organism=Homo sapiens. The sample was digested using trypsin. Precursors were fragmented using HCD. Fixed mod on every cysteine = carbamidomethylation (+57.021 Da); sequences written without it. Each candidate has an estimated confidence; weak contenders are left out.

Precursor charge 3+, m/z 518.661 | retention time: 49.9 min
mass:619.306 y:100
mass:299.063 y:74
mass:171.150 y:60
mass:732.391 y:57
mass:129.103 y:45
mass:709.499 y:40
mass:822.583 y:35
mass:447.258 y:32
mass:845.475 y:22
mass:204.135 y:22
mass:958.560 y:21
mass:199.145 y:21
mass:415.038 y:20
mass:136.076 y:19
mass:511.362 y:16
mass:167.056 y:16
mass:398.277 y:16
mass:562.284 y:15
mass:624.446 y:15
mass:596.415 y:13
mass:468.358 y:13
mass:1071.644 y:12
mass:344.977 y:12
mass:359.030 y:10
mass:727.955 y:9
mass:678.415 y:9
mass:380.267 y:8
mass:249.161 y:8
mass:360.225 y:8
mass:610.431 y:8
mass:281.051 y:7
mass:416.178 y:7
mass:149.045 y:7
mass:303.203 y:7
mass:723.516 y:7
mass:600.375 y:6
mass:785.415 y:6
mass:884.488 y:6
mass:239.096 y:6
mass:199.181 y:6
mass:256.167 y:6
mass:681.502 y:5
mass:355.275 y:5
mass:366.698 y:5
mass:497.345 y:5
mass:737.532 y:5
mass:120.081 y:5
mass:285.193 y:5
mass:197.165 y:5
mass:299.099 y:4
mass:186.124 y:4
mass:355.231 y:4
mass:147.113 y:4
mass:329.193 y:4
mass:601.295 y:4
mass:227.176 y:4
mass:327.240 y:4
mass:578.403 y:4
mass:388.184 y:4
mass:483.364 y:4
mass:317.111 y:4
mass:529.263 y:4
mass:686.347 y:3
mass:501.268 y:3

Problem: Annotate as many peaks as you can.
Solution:
147.113  y1
204.135  y2
303.203  y3
360.225  y4
447.258  y5
562.284  y6
619.306  y7
732.391  y8
366.698  y8++
845.475  y9
958.560  y10
256.167  b2
497.345  b4
596.415  b5
709.499  b6
822.583  b7
129.103  y1-H2O
186.124  y2-H2O
285.193  y3-H2O
601.295  y7-H2O
578.403  b5-H2O
681.502  a6
199.181  int(LL-CO)
227.176  int(LL)
317.111  int(GDSG)

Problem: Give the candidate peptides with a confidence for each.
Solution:
1) [Carbamyl]-VLLKVIILGDSGVGK (near certain, 99%)

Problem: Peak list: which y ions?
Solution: y1, y2, y3, y4, y5, y6, y7, y8, y9 and y10.

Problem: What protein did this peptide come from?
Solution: Ras-related protein Rab-7a (RAB7A, P51149), residues 7 to 21.

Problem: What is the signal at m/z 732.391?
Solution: Peak at m/z 732.391, assigned y8: the last 8 residues (LGDSGVGK), charge 1+.